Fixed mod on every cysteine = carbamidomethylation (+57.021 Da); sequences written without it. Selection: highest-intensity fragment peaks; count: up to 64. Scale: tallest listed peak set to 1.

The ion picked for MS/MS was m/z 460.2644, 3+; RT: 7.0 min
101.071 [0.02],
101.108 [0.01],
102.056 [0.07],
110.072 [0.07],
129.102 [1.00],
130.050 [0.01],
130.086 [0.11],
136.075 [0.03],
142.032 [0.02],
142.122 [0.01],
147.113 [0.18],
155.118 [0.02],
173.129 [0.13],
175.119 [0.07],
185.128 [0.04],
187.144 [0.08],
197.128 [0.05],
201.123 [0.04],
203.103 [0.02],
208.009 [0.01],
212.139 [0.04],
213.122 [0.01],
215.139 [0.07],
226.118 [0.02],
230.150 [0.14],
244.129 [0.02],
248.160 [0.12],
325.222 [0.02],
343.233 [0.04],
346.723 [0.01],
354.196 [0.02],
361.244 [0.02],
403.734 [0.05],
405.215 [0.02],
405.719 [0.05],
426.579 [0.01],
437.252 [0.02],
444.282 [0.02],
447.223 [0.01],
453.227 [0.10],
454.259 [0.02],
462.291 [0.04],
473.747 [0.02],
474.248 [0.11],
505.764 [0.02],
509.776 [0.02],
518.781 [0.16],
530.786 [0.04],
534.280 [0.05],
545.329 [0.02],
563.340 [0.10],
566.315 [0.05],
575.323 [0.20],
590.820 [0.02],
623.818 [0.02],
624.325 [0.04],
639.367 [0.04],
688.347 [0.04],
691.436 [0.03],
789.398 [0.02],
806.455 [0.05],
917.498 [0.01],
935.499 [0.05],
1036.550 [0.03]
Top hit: TKLTEDKTTLTK, probability 99%
Elemental formula: C59H107N15O22 | Error: -0.1 ppm | Backbone bonds with an ion: 11 of 11 | From protein: EF-hand calcium-binding domain-containing protein 6 (EFCAB6, Q5THR3) | Taxon: Homo sapiens | Residues the ladder does not order: none
Explained peaks: 101.108 (imm(K)), 102.056 (imm(E)), 129.102 (y(1)-H2O), 130.086 (y(1)-NH3), 147.113 (y(1)), 187.144 (int. LT-CO), 197.128 (int. LT-H2O), 203.103 (int. TT), 212.139 (b(2)-H2O), 213.122 (b(2)-NH3), 215.139 (int. LT), 230.150 (b(2)), 244.129 (int. DK), 248.160 (y(2)), 325.222 (b(3)-H2O), 343.233 (b(3)), 361.244 (y(3)), 403.734 (y(7)++), 426.579 (y(11)+++), 444.282 (b(4)), 454.259 (precursor-H2O+++), 462.291 (y(4)), 509.776 (b(9)++), 518.781 (y(9)++), 545.329 (y(5)-H2O), 563.340 (y(5)), 566.315 (b(10)++), 575.323 (y(10)++), 639.367 (y(11)++), 688.347 (b(6)), 691.436 (y(6)), 806.455 (y(7)), 917.498 (b(8)), 935.499 (y(8)), 1036.550 (y(9))

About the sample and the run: The specimen is from Homo sapiens. The sample: material: ejaculated spermatozoa. The proteins were cleaved with trypsin. How were the ions fragmented? By HCD.